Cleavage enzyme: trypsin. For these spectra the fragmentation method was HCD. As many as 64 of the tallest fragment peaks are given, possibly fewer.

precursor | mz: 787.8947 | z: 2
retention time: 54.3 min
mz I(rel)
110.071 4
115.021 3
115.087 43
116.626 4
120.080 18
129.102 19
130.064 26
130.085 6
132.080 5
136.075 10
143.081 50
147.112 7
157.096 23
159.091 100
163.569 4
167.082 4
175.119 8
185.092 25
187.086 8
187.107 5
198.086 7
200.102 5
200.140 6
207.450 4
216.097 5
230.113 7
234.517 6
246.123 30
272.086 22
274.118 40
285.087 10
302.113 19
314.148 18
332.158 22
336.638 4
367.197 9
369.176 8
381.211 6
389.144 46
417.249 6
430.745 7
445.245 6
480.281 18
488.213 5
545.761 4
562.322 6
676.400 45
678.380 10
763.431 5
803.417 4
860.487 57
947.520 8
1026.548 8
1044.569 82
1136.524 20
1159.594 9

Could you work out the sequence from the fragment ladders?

Neutral mass 1573.775 Da (precursor m/z 787.8947, 2+).

y ions: C-terminus first, starting mass water plus a proton (19.018):
y1 147.112: +128.094 = K
y3 367.197: +220.085 = maybe G + Y; order not shown
y4 480.281: +113.084 = L/I
y6 676.400: +196.119 = maybe P + V; order not shown
y7 763.431: +87.031 = S
y8 860.487: +97.056 = P
y9 947.520: +87.033 = S
y10 1044.569: +97.049 = P
y11 1159.594: +115.025 = D
From the last y ion up to MH+: 415.19 = unidentified residues

With a proton (1.007) as the starting point, the b ladder from the N-terminus reads:
b? 143.081: +142.074 = possibly A + A
b? 230.113: +87.032 = S

From b 230.113, y 1159.594 and the neutral mass: 186.08 = W

Combined: [gap 142.074]SWDPSPS[gap 196.119]L[gap 220.085]K. These steps give only the mass of each gap. Mass does not tell L from I, so L stands for either.

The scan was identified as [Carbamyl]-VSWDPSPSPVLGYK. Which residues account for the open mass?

142.074: [Carbamyl]-V, 142.074 by calculation
196.119: PV, 196.121 by calculation
220.085: GY, 220.085 by calculation
Its calculated mass is 1573.778 Da, and the precursor gives 1573.775.

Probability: 99%
Peak identities: {"115.087": "a1", "129.102": "y1-18", "130.085": "y1-17", "136.075": "Y immonium", "143.081": "b1", "147.112": "y1", "157.096": "int(PS-28)", "159.091": "W immonium", "167.082": "int(PS-18)", "185.092": "int(PS)", "230.113": "b2", "246.123": "int(SW-28)", "274.118": "int(SW)", "302.113": "int(WD)", "367.197": "y3", "369.176": "int(PSPS)", "381.211": "int(PSPV)", "389.144": "int(SWD)", "430.745": "y8^2+", "480.281": "y4", "562.322": "y5-17", "676.400": "y6", "763.431": "y7", "860.487": "y8", "947.520": "y9", "1044.569": "y10", "1159.594": "y11"}